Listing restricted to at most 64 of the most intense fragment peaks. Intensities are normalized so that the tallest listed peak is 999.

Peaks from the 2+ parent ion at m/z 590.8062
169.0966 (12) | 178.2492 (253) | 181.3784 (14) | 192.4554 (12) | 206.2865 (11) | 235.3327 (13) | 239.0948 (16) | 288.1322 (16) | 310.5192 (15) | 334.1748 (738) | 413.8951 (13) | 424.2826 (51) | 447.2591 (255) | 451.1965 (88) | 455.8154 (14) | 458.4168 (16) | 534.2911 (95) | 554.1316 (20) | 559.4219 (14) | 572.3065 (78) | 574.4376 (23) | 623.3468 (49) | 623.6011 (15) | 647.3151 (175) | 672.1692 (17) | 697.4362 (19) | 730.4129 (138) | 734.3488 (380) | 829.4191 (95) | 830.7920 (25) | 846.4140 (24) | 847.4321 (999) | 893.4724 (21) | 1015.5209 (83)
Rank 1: TWYPVSIPAF
Confidence in the match: near certain, 99%
Modifications: none
Calculated monoisotopic mass: 1179.5964 Da
Error: +1.2 ppm
Matched intensity: 81%
Matched peaks: 334.1748 -> y(3), 447.2591 -> y(4), 534.2911 -> y(5), 730.4129 -> y(7), 893.4724 -> y(8), 288.1322 -> b(2), 451.1965 -> b(3), 647.3151 -> b(5), 734.3488 -> b(6), 847.4321 -> b(7), 1015.5209 -> b(9), 829.4191 -> b(7)-H2O, 169.0966 -> internal-PA

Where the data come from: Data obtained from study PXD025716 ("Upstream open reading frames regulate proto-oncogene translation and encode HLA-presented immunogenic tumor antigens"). Taxonomy: Homo sapiens. The sample: material: CD34-enriched hematopoietic progenitor cells from mobilized blood; clinical group: benign (no hematological malignancy); extract: HLA class I peptides (W6/32 immunoaffinity); method: nano-LC-MS/MS, Orbitrap Fusion Lumos, CID, positive. Protease treatment was omitted before the peptides were measured. Fragmentation = CID.